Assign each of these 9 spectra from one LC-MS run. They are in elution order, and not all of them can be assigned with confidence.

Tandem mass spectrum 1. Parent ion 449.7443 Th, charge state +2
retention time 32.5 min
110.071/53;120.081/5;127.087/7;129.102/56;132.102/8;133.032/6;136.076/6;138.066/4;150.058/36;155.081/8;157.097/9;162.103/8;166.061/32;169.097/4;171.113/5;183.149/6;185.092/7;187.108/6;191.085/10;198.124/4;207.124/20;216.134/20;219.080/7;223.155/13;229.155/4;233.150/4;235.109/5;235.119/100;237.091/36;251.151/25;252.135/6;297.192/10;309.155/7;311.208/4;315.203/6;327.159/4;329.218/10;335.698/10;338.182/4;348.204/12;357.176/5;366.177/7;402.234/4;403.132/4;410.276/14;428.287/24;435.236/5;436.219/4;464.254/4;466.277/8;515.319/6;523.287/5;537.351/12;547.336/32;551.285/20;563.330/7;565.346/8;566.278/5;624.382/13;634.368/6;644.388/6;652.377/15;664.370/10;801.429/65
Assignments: {"150.058": "y1", "237.091": "y2", "464.254": "y4", "551.285": "y5", "664.370": "y6", "801.429": "y7", "235.119": "b2", "348.204": "b3", "435.236": "b4", "563.330": "b5", "219.080": "y2-H2O", "644.388": "b6-H2O", "207.124": "a2", "169.097": "VS-H2O internal", "187.108": "VS internal", "198.124": "SK-H2O internal", "216.134": "SK internal", "223.155": "HL-CO internal", "251.151": "HL internal", "297.192": "SKV-H2O internal", "311.208": "LSK-H2O internal", "315.203": "SKV internal", "329.218": "LSK internal", "338.182": "HLS internal", "402.234": "SKVS internal", "428.287": "LSKV internal", "466.277": "HLSK internal", "110.071": "H immonium"}
Suggested sequence: PHLSKVSM (prob. 98%)

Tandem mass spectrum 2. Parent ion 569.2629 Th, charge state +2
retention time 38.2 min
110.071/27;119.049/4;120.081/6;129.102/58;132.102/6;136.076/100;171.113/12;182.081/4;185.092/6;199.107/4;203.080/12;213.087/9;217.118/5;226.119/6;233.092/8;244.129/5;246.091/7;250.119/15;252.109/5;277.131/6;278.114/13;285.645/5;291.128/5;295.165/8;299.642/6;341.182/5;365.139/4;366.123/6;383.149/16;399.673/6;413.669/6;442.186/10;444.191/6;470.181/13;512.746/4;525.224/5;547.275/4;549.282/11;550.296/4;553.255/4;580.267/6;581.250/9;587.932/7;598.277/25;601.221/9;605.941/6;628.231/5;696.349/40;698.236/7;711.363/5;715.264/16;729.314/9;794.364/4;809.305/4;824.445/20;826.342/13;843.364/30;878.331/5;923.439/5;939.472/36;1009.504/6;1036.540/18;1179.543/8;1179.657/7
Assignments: {"132.102": "y1", "295.165": "y2", "598.277": "b5", "299.642": "b5^2+", "729.314": "b6", "843.364": "b7", "199.107": "b2-NH3", "444.191": "b4-NH3", "580.267": "b5-H2O", "581.250": "b5-NH3", "291.128": "b5-NH3^2+", "413.669": "b7-NH3^2+", "383.149": "MNH internal", "470.181": "SMNH internal", "110.071": "H immonium", "136.076": "Y immonium"}
Suggested sequence: KSMNHMNYL (prob. 85%)

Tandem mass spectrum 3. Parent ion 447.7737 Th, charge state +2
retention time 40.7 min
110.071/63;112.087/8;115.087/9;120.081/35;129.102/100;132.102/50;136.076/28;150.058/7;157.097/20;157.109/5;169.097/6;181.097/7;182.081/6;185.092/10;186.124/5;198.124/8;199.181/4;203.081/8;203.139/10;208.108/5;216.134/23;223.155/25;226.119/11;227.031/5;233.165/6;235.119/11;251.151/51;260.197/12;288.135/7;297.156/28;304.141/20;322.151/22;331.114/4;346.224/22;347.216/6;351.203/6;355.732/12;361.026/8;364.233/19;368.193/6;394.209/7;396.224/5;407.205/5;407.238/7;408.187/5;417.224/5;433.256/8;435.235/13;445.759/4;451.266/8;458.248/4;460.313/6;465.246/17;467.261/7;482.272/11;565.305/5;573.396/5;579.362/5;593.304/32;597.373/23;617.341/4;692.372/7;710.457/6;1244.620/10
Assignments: {"132.102": "y1", "260.197": "y2", "460.313": "y4", "573.396": "y5", "710.457": "y6", "355.732": "y6^2+", "185.092": "b2", "322.151": "b3", "435.235": "b4", "347.216": "y6-NH3^2+", "304.141": "b3-H2O", "417.224": "b4-H2O", "617.341": "b6-H2O", "157.097": "a2", "407.238": "a4", "364.233": "HLI internal", "451.266": "HLIS internal", "110.071": "H immonium"}
Suggested sequence: SPHLISKL (prob. 90%)

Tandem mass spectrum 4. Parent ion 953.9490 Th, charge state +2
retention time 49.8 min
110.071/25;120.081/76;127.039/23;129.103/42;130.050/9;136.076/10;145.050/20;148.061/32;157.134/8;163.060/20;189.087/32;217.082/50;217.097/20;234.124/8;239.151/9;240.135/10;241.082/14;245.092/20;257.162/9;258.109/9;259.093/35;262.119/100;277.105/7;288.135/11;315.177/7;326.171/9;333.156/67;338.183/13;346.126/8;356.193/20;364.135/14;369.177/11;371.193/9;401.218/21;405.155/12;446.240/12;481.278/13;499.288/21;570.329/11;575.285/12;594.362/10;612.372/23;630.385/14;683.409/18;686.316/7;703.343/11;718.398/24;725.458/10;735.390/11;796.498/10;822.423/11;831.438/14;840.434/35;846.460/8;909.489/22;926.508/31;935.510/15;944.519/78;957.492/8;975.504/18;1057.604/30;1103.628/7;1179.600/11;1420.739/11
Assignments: {"148.061": "y1", "258.109": "b2", "371.193": "b3", "499.288": "b4", "612.372": "b5", "683.409": "b6", "130.050": "y1-H2O", "241.082": "b2-NH3", "481.278": "b4-H2O", "594.362": "b5-H2O"}
Suggested sequence: EQLKLAMEQEQMGKDE (prob. 90%)

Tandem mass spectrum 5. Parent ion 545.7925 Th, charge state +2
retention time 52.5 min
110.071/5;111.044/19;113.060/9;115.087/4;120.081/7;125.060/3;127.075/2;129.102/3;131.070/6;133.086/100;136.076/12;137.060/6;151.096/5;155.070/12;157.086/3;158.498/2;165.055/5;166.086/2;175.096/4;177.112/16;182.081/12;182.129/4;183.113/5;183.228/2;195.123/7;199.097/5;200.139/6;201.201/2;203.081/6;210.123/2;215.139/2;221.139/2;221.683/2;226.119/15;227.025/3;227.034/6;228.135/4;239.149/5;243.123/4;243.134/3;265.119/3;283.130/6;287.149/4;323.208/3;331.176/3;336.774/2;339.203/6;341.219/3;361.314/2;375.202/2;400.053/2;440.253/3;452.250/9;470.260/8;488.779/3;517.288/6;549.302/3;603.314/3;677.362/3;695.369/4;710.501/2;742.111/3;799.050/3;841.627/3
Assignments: {"182.081": "y1", "283.130": "y2", "228.135": "b2", "341.219": "b3", "470.260": "b4", "695.369": "b6", "265.119": "y2-H2O", "603.314": "y5-H2O", "210.123": "b2-H2O", "323.208": "b3-H2O", "452.250": "b4-H2O", "549.302": "b5-H2O", "677.362": "b6-H2O", "200.139": "a2", "136.076": "Y immonium"}
Suggested sequence: QVLEPQLTY (prob. 95%)

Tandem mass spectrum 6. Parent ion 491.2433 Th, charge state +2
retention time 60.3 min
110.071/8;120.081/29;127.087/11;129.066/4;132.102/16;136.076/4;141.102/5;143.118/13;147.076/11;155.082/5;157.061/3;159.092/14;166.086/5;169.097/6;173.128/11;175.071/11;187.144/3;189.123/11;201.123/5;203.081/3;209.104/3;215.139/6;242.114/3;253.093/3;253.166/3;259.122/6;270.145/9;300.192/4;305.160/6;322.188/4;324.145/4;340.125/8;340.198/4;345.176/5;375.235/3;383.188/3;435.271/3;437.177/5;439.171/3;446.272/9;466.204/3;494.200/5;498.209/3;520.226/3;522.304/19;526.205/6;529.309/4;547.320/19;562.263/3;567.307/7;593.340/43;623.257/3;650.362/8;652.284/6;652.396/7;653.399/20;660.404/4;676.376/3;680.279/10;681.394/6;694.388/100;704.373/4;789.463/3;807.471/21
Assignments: {"132.102": "y1", "189.123": "y2", "155.082": "b2", "242.114": "b3", "494.200": "b5", "680.279": "b6", "127.087": "a2", "466.204": "a5", "652.284": "a6", "110.071": "H immonium", "159.092": "W immonium"}
Suggested sequence: GPSDHWIGL (prob. 75%)
Probable co-eluting peptide: SSITASLRF, charge 2, m/z 491.27; its peaks: y1 166.086, b2 175.071, y2 322.188, y3 435.271, y4 522.304, y5 593.340, y6 694.388, y7 807.471

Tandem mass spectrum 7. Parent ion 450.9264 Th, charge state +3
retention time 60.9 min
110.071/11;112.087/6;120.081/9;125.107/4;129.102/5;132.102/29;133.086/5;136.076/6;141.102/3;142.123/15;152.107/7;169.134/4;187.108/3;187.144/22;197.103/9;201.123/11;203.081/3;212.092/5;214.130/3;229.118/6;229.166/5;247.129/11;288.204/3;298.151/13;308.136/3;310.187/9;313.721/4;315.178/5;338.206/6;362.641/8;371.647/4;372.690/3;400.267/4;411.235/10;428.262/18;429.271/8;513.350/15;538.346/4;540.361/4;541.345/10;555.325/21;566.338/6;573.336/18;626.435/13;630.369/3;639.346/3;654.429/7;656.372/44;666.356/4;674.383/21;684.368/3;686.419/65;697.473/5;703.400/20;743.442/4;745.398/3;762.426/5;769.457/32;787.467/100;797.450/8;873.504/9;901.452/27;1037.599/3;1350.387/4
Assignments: {"132.102": "y1", "566.338": "b5", "703.400": "b6", "873.504": "b8", "538.346": "a5", "110.071": "H immonium", "112.087": "R-NH3 immonium", "120.081": "F immonium"}
Suggested sequence: RPAQLHIGFQAL (prob. 60%)

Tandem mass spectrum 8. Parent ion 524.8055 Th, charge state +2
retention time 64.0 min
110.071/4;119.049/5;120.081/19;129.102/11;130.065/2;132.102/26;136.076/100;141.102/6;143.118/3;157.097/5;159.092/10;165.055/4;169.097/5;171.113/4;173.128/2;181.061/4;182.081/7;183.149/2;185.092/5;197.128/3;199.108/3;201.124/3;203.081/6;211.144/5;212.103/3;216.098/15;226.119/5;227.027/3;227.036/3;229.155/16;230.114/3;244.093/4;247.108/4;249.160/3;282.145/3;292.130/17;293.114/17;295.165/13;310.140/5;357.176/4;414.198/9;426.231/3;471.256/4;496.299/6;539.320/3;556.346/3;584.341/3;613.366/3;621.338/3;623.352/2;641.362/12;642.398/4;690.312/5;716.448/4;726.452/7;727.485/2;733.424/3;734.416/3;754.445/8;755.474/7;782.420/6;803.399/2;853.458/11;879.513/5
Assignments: {"132.102": "y1", "295.165": "y2", "471.256": "b4", "584.341": "b5", "641.362": "b6", "754.445": "b7", "211.144": "b2-NH3", "623.352": "b6-H2O", "556.346": "a5", "613.366": "a6", "726.452": "a7", "357.176": "NEI internal", "414.198": "NEIG internal", "136.076": "Y immonium"}
Suggested sequence: KVNEIGIYL (prob. 90%)

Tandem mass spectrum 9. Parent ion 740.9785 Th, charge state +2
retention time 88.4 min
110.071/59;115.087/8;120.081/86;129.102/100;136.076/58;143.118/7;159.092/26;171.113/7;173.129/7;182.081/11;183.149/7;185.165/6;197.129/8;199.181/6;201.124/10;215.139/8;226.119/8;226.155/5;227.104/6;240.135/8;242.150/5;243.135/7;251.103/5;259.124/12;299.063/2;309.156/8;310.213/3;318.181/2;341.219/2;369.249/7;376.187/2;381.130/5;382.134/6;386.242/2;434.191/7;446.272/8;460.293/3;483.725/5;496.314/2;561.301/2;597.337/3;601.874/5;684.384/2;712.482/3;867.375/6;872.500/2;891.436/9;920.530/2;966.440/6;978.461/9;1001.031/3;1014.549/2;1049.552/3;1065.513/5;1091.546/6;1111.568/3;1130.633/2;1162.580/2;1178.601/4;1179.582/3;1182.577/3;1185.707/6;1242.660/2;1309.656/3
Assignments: -
Suggested sequence: not identified

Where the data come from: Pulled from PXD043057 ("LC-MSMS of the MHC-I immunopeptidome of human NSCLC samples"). Source organism: Homo sapiens. The peptides went into the measurement without being digested by a protease. Acquired on orbitrap.